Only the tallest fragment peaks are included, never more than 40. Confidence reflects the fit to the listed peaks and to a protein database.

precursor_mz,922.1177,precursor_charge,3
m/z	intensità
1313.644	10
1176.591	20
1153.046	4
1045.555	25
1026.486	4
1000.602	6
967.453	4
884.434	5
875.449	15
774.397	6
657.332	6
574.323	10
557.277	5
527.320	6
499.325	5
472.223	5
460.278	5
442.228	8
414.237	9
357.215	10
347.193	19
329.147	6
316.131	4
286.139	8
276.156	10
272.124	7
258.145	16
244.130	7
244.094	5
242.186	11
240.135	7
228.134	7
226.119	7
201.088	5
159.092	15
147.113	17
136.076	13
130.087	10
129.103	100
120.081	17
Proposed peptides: {"IKDGLWEAFNNYHMGITAENIAEK": "firm"}
Modified residues: none
Elemental formula: C124H186N32O38S
Theoretical neutral mass: 2763.3327 Da
Mass error: -0.5 ppm
Intensity explained: 88%
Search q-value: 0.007
Neutral mass: 2763.331 Da
Specificity: one end was not made by the enzyme
Order taken from the database: I1-K2, E7-Y12, G15-I16, A18-E19
Peak identities:
| m/z | ion |
|---|---|
| 147.113 | y1 |
| 276.156 | y2 |
| 347.193 | y3 |
| 460.278 | y4 |
| 574.323 | y5 |
| 774.397 | y7 |
| 875.449 | y8 |
| 1045.555 | y10 |
| 1176.591 | y11 |
| 1313.644 | y12 |
| 657.332 | y12 2+ |
| 1026.486 | y18 2+ |
| 242.186 | b2 |
| 357.215 | b3 |
| 414.237 | b4 |
| 527.320 | b5 |
| 1153.046 | b20 2+ |
| 129.103 | y1-H2O |
| 130.087 | y1-NH3 |
| 258.145 | y2-H2O |
| 499.325 | a5 |
| 201.088 | int(EA) |
| 228.134 | int(NI) |
| 244.094 | int(EN) |
| 244.130 | int(KD) |
| 286.139 | int(DGL) |
| 316.131 | int(WE) |
| 472.223 | int(DGLW) |
| 120.081 | immonium F |
| 136.076 | immonium Y |
| 159.092 | immonium W |

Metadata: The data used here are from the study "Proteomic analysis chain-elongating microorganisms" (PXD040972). The sample: organism: Clostridium kluyveri-dominated enrichment culture; material: cell pellet; medium: mineral medium. Protease used: trypsin. Instrument used: Q Exactive. Fragmentation used: HCD.